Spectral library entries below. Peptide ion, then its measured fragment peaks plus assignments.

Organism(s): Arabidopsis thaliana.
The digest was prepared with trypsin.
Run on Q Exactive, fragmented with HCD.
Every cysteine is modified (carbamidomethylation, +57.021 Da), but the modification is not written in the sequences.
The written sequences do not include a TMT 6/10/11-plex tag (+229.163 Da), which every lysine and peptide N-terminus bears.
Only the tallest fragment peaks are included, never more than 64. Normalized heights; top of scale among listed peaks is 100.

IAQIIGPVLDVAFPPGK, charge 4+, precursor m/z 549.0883
120.08 : 74% "F immonium"
155.08 : 19% "int(GP)"
169.13 : 28% "int(PV-CO)"
187.11 : 3% "int(DV-CO)"
197.13 : 14% "int(PV)"
215.10 : 3% "int(DV)"
217.13 : 4% "int(FP-CO)"
226.15 : 14%
226.70 : 3%
226.74 : 4%
229.12 : 3% "int(LD)"
230.17 : 19% "whole tag"
245.13 : 3% "int(FP)"
254.15 : 14% "int(GPV)"
257.68 : 3%
265.68 : 49% "y3 2+"
271.68 : 5%
286.14 : 5% "int(DVA)"
310.21 : 4% "int(PVL)"
314.20 : 65% "y4 2+"
315.26 : 5% "a1"
328.18 : 4% "int(VLD)"
339.24 : 6%
341.18 : 3%
343.25 : 10% "b1"
351.16 : 2%
367.23 : 4% "int(IGPV)"
369.18 : 5%
373.22 : 2%
376.27 : 15% "y1"
384.76 : 3%
399.22 : 2% "int(LDVA)"
413.27 : 5%
414.29 : 20% "b2"
425.24 : 23% "int(PVLD)"
431.32 : 7%
433.29 : 32% "y2"
454.27 : 3%
464.25 : 2%
482.26 : 16%
497.84 : 3%
511.83 : 2%
512.34 : 4% "y3-H2O"
514.35 : 8% "a3"
524.31 : 2% "int(PVLDV)"
530.35 : 100% "y3"
541.34 : 2%
542.35 : 88% "b3"
595.35 : 4% "int(PVLDVA)"
627.40 : 63% "y4"
652.37 : 2%
655.43 : 66% "b4"
741.53 : 2%
768.51 : 39% "b5"
769.52 : 46%
774.47 : 7% "y5"
825.53 : 28% "b6"
826.54 : 36%
845.51 : 2% "y6"
846.51 : 3%
1021.64 : 4%
1022.66 : 8%
1249.79 : 3%
1250.77 : 8%
Conf.: 99%